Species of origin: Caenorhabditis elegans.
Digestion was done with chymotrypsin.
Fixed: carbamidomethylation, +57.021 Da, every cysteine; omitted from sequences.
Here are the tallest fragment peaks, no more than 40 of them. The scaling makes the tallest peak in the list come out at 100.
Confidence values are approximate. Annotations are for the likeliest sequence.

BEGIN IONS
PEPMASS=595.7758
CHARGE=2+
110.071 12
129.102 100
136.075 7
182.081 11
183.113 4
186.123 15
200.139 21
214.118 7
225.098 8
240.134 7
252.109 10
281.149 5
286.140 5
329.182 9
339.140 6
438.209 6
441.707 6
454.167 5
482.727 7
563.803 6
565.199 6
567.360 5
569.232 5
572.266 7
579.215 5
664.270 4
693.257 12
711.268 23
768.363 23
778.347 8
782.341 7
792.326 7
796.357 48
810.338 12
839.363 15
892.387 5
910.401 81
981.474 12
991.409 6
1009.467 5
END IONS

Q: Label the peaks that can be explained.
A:
b8+ 910.401
b7+ 796.357
a7+ 768.363
b2+ 200.139
int. NV-CO 186.123
a9+ 981.474
Imm-H 110.071
y1+ 182.081
int. HN 252.109
b3+ 329.182
int. SH 225.098
b7-H2O+ 778.347
b5+ 572.266
int. NV 214.118
Imm-Y 136.075
int. SHNV 438.209
y8+ 991.409
int. SHN 339.140
b9+ 1009.467
y2+ 281.149
b8-H2O+ 892.387
int. DSHN 454.167
b2-NH3+ 183.113

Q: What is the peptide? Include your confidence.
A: AKEQDSHNVY
Reliability: near certain, 99%